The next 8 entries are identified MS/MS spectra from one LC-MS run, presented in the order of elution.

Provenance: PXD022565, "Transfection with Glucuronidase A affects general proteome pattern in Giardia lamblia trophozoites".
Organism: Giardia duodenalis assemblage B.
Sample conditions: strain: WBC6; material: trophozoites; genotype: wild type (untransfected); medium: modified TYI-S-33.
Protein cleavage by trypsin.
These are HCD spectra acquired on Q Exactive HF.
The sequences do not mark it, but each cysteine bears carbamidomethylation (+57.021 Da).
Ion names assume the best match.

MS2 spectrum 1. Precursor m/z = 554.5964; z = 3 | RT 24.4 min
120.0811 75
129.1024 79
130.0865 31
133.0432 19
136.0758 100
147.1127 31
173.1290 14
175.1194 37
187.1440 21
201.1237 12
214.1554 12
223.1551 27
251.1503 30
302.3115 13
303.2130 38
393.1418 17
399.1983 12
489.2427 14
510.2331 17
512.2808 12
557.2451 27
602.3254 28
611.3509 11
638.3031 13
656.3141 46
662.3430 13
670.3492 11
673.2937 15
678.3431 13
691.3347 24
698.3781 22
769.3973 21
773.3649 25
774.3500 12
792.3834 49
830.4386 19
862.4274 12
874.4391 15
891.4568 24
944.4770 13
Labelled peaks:
- Imm-F, 120.0811
- y1-H2O, 129.1024
- y1-NH3, 130.0865
- Imm-Y, 136.0758
- y1, 147.1127
- y4-NH3++, 201.1237
- a2, 223.1551
- b2, 251.1503
- b5, 510.2331
- y6, 670.3492
- b6, 673.2937
- y8, 874.4391
Suggested sequence: HLDSGYNGFDHASIK at M+1
Chance of being right: 90%
Mods: none; Formula: C73H105N21O24; Calculated monoisotopic mass: 1659.7641 Da; Share of listed intensity explained: 43%; Protein's organism: Giardia duodenalis

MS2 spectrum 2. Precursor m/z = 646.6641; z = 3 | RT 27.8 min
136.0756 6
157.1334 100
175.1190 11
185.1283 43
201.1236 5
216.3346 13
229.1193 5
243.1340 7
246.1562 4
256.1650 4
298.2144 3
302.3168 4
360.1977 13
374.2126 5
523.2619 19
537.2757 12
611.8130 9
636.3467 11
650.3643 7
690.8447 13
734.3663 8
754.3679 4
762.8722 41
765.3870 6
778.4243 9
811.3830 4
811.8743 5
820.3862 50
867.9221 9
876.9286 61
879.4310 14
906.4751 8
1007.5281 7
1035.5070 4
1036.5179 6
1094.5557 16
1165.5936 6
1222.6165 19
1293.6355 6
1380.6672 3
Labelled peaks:
- Imm-Y, 136.0756
- a2, 157.1334
- y1, 175.1190
- b2, 185.1283
- internal-LD-CO, 201.1236
- internal-LD, 229.1193
- internal-EL, 243.1340
- y2, 246.1562
- b3, 298.2144
- y4, 360.1977
- y5, 523.2619
- y12++, 611.8130
- y6, 636.3467
- y14++, 690.8447
- y15++, 734.3663
- b9-H2O, 754.3679
- y16++, 762.8722
- y7, 765.3870
- y17-H2O++, 811.3830
- y17-NH3++, 811.8743
- y17++, 820.3862
- y18-H2O++, 867.9221
- y18++, 876.9286
- y8, 879.4310
- y9, 1007.5281
- y10, 1094.5557
- y11, 1165.5936
- y12, 1222.6165
Suggested sequence: AILDGSSAGASKNELYGGAR at M+1
Chance of being right: 99%
Mods: none; Formula: C81H133N25O30; Calculated monoisotopic mass: 1935.9650 Da; Share of listed intensity explained: 86%; Protein's organism: Giardia duodenalis

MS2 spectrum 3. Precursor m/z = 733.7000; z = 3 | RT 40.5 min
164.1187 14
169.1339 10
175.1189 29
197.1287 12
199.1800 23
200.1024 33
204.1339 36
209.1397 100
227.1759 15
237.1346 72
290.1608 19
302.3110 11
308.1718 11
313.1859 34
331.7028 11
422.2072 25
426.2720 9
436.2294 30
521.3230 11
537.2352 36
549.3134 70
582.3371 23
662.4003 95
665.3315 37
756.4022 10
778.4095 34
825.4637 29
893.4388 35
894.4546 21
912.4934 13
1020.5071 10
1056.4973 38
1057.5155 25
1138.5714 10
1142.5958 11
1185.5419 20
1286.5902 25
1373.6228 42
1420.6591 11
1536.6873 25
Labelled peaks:
- internal-LL-CO, 199.1800
- internal-AQ, 200.1024
- y2, 204.1339
- a2, 209.1397
- internal-LL, 227.1759
- b2, 237.1346
- b3-H2O, 290.1608
- b3, 308.1718
- internal-AQL, 313.1859
- b6++, 331.7028
- y4, 422.2072
- internal-AQLL, 426.2720
- b4, 436.2294
- a5, 521.3230
- y5, 537.2352
- b5, 549.3134
- b6, 662.4003
- y6, 665.3315
- y7, 778.4095
- b7, 825.4637
- y8, 893.4388
- b8, 912.4934
- y9, 1056.4973
- y10, 1185.5419
- y11, 1286.5902
- y12, 1373.6228
- b12, 1420.6591
- y13, 1536.6873
Suggested sequence: HVAQLLYSTEYDIKDSMGK at M+1
Chance of being right: 99%
Mods: none; Formula: C97H152N24O32S; Calculated monoisotopic mass: 2197.0725 Da; Share of listed intensity explained: 84%

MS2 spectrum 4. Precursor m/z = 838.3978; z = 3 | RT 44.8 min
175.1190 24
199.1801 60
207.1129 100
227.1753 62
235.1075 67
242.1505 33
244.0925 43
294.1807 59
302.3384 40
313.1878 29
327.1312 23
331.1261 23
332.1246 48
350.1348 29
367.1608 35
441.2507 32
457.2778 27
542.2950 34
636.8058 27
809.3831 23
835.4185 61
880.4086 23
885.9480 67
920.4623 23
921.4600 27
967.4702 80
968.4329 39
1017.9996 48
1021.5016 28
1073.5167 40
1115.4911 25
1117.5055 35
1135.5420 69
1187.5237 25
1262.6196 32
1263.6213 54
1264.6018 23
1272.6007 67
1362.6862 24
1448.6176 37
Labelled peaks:
- a2, 207.1129
- b2, 235.1075
- internal-DQ, 244.0925
- y2, 294.1807
- internal-SDQ, 331.1261
- b3-H2O, 332.1246
- b3, 350.1348
- y3, 441.2507
- y4, 542.2950
- y10++, 636.8058
- y14++, 835.4185
- y15++, 885.9480
- y16++, 967.4702
- y17++, 1017.9996
- y8, 1021.5016
- y18-NH3++, 1073.5167
- y9, 1135.5420
- y10, 1272.6007
Suggested sequence: FSDQTYTGLNLHNYNTTTFFK at M+1
Chance of being right: 99%
Mods: none; Formula: C115H162N28O36; Calculated monoisotopic mass: 2511.1707 Da; Share of listed intensity explained: 56%

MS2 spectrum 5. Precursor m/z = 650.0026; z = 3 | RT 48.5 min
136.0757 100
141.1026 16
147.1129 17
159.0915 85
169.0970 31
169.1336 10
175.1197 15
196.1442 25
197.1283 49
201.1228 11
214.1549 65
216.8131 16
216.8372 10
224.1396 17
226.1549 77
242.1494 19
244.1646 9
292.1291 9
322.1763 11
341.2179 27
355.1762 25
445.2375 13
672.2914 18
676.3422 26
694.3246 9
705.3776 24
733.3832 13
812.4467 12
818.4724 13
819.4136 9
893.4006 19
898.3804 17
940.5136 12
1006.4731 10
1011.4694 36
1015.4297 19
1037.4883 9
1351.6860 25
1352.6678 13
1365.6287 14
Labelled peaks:
- Imm-Y, 136.0757
- internal-PA-CO, 141.1026
- Imm-W, 159.0915
- internal-PA, 169.0970
- a2, 214.1549
- b2-H2O, 224.1396
- y2-H2O, 226.1549
- b2, 242.1494
- y2, 244.1646
- b3-NH3, 322.1763
- y3, 341.2179
- internal-PAW, 355.1762
- y11++, 676.3422
- y11, 1351.6860
Suggested sequence: QLPAWPGYWEQHIPKP at M+1
Chance of being right: 85%
Could also be: another sequence or form (15%)
Mods: none; Formula: C95H131N23O22; Calculated monoisotopic mass: 1945.9839 Da; Share of listed intensity explained: 56%

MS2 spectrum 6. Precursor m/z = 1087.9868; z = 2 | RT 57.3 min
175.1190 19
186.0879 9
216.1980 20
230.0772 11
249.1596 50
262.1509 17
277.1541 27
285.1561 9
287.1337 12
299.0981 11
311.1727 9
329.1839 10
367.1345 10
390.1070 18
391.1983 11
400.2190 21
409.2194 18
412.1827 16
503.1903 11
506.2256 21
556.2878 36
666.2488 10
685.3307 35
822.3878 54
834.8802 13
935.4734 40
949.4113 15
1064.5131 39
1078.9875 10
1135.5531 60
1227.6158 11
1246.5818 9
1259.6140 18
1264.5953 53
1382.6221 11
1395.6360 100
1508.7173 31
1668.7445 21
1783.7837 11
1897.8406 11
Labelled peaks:
- y1, 175.1190
- internal-ND, 230.0772
- a2, 249.1596
- y2, 262.1509
- b2, 277.1541
- internal-NDC, 390.1070
- b3, 391.1983
- y3, 409.2194
- internal-LNDC, 503.1903
- b4, 506.2256
- y4, 556.2878
- b5, 666.2488
- y5, 685.3307
- y6, 822.3878
- y13++, 834.8802
- y7, 935.4734
- y15++, 949.4113
- y8, 1064.5131
- precursor-NH3++, 1078.9875
- y9, 1135.5531
- y10-H2O, 1246.5818
- y10, 1264.5953
- y11, 1395.6360
- y12, 1508.7173
- y13, 1668.7445
- y14, 1783.7837
- y15, 1897.8406
Suggested sequence: YLNDCIMEAELHEFFSR at M+1
Chance of being right: 99%
Mods: only the fixed ones; Formula: C96H140N24O30S2; Calculated monoisotopic mass: 2172.9609 Da; Share of listed intensity explained: 82%; Protein's organism: Giardia duodenalis

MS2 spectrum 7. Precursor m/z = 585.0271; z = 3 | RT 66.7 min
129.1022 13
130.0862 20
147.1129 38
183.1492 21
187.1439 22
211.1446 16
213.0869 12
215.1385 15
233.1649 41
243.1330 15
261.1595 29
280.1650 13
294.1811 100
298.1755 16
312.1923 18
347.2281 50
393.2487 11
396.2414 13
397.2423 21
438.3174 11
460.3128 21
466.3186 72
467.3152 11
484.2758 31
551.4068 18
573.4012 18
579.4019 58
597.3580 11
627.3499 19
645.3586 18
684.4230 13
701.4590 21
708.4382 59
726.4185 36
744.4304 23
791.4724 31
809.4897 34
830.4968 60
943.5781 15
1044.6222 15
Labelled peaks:
- y1-H2O, 129.1022
- y1-NH3, 130.0862
- y1, 147.1129
- internal-PI-CO, 183.1492
- internal-TL-CO, 187.1439
- internal-PI, 211.1446
- internal-TL, 215.1385
- internal-IE, 243.1330
- y3, 347.2281
- b7-H2O++, 396.2414
- a4, 438.3174
- y4, 460.3128
- b4, 466.3186
- internal-LEQL, 484.2758
- a5, 551.4068
- y5, 573.4012
- b5, 579.4019
- y6-NH3, 684.4230
- y6, 701.4590
- b6, 708.4382
- b7-H2O, 791.4724
- b7, 809.4897
- y7, 830.4968
- y8, 943.5781
- y9, 1044.6222
Suggested sequence: RVPIIETLEQLLSIK at M+1
Chance of being right: 99%
Mods: none; Formula: C80H142N20O23; Calculated monoisotopic mass: 1751.0557 Da; Share of listed intensity explained: 65%

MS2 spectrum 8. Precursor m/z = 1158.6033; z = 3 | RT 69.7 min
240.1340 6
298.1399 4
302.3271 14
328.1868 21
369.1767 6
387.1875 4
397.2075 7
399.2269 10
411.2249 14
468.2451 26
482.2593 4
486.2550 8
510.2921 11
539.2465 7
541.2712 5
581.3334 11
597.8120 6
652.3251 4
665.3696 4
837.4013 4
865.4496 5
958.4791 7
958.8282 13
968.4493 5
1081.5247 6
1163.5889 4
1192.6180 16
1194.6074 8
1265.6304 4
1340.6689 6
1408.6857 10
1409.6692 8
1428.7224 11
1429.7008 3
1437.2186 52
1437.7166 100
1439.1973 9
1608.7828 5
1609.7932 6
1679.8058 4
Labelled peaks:
- b3, 328.1868
- b4, 399.2269
- b5-H2O, 468.2451
- b5, 486.2550
- internal-PPGTAD, 539.2465
- b6-H2O, 581.3334
- y11-H2O++, 652.3251
- y5, 665.3696
- y7, 865.4496
- y10, 1192.6180
- y12, 1408.6857
- y27-NH3++, 1428.7224
- y27++, 1437.2186
- y27++ M+1, 1437.7166
- y14, 1608.7828
- y14 M+1, 1609.7932
Suggested sequence: DLVASIPPGTADIGQMLLASISEPMVAEFTNKR at M+2
Chance of being right: 85%
Could also be: DLVASIPPGTADIGQ[+0.9840]MLLASISEPMVAEFTNKR at M+1 (5%)
Deamidation and a 13C precursor both add about 1 Da.
Mods: none; Formula: C152H251N39O49S2; Calculated monoisotopic mass: 3470.7789 Da; Share of listed intensity explained: 65%